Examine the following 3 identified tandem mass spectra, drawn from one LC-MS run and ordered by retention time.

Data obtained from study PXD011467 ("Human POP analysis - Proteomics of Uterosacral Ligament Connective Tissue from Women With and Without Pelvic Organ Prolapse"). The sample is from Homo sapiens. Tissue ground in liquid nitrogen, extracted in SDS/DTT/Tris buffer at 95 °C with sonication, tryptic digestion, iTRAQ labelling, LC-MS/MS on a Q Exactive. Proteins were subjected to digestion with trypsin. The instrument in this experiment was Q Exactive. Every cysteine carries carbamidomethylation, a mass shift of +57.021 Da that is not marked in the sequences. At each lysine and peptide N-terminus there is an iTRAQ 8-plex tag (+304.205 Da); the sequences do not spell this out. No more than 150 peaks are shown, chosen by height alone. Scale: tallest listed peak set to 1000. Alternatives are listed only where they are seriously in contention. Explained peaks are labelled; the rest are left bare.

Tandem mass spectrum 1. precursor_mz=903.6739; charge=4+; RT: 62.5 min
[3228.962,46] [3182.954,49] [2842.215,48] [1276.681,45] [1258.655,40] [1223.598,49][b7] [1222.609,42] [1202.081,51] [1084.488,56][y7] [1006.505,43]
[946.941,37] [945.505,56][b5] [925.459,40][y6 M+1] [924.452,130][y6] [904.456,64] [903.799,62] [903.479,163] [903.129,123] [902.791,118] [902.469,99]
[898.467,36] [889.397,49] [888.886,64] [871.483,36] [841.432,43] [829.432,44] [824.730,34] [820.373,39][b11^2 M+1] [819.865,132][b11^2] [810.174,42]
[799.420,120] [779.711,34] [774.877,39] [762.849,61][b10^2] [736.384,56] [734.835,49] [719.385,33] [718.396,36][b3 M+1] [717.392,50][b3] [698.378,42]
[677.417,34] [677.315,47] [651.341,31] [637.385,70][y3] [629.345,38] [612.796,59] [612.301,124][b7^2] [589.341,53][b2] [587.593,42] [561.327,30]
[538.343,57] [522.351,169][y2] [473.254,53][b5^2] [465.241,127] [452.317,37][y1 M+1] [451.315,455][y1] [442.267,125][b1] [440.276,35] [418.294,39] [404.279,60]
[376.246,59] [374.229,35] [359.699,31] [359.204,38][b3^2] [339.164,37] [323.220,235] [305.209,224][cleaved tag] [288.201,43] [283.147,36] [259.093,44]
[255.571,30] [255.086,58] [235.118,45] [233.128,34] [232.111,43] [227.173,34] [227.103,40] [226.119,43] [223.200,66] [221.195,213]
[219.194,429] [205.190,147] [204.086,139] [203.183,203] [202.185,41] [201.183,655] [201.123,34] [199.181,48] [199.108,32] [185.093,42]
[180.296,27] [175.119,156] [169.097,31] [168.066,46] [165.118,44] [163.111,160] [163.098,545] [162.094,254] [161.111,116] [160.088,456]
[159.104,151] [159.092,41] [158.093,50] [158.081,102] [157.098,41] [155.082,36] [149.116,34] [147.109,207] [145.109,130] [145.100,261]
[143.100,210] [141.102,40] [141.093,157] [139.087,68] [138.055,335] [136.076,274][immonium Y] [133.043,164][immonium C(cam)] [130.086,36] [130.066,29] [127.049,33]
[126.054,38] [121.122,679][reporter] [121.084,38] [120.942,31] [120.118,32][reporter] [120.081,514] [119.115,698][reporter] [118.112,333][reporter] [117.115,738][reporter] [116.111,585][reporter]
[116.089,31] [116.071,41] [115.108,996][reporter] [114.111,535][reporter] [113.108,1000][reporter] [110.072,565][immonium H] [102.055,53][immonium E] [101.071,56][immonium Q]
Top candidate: HFQIDYDEDGNCSLIISDVCGDDDAK selected as M+2 - 90%
Taxon: Homo sapiens

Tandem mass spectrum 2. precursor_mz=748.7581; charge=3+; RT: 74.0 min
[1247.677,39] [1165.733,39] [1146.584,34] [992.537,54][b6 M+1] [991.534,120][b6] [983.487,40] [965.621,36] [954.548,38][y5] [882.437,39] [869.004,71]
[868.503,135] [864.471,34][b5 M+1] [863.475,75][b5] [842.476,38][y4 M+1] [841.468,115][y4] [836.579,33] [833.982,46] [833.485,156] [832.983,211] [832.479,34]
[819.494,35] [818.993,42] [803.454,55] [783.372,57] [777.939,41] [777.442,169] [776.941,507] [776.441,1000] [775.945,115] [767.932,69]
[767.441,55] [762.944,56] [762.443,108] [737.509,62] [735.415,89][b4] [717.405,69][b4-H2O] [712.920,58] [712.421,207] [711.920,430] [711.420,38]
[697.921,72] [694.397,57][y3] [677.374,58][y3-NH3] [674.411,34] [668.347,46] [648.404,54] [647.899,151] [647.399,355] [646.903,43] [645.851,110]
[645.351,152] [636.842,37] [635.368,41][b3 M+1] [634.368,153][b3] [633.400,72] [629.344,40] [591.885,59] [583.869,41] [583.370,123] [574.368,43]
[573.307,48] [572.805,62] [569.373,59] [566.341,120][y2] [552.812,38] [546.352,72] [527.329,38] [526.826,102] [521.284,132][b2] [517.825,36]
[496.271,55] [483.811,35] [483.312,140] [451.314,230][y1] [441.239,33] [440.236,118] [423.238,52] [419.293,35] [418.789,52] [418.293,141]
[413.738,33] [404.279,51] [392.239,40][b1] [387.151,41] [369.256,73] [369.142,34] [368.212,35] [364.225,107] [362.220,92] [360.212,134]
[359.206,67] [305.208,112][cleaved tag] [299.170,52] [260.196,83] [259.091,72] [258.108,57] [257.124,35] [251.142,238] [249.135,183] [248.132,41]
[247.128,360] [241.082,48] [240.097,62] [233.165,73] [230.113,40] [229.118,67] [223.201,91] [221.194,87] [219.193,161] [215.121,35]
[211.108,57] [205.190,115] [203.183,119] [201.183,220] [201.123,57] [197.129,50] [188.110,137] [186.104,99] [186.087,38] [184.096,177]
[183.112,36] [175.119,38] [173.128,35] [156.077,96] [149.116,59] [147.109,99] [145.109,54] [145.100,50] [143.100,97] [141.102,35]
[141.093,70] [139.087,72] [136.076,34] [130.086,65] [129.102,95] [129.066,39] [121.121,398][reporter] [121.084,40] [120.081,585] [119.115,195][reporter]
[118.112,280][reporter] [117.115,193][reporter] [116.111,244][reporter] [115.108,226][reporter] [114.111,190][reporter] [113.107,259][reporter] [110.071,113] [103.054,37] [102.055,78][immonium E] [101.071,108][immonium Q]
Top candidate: SELTQQLNALFQDK selected as M+1 - 90%
Taxon: Homo sapiens

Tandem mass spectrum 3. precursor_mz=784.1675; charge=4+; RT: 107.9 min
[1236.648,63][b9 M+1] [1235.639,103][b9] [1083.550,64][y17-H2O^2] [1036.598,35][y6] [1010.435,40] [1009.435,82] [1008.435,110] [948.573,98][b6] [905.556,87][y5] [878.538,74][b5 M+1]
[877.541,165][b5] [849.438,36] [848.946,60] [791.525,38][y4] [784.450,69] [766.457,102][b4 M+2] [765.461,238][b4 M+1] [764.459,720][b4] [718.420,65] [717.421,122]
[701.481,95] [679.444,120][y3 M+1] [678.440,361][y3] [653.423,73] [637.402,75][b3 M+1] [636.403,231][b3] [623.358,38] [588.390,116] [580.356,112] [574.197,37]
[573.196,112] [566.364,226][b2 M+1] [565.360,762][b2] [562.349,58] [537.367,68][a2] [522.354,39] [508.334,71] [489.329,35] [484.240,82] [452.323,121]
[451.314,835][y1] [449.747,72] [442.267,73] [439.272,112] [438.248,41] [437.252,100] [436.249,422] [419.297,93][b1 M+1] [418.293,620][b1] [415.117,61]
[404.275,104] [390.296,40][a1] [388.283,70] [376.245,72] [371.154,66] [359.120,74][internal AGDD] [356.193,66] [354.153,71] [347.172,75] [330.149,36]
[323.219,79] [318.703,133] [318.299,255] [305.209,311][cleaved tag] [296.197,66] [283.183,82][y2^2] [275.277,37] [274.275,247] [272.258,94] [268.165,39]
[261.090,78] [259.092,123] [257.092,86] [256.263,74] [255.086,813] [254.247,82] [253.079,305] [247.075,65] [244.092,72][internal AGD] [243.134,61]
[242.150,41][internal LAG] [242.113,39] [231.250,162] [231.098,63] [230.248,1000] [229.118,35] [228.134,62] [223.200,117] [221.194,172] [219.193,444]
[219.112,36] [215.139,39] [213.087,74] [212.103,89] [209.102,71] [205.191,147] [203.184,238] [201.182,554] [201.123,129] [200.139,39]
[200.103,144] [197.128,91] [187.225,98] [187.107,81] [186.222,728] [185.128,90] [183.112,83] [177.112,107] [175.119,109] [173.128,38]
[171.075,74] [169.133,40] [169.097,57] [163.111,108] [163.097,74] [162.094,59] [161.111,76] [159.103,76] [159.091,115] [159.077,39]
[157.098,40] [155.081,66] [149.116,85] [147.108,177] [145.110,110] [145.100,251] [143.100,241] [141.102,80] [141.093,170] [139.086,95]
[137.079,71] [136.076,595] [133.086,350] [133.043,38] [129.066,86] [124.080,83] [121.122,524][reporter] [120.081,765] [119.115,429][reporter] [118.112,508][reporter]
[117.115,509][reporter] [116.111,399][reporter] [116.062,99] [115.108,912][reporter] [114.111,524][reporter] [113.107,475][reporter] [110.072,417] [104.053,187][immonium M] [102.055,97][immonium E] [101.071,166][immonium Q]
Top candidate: LFAQLAGDDMEVSATELMNILNK selected as M+2 - 95%
Taxon: Homo sapiens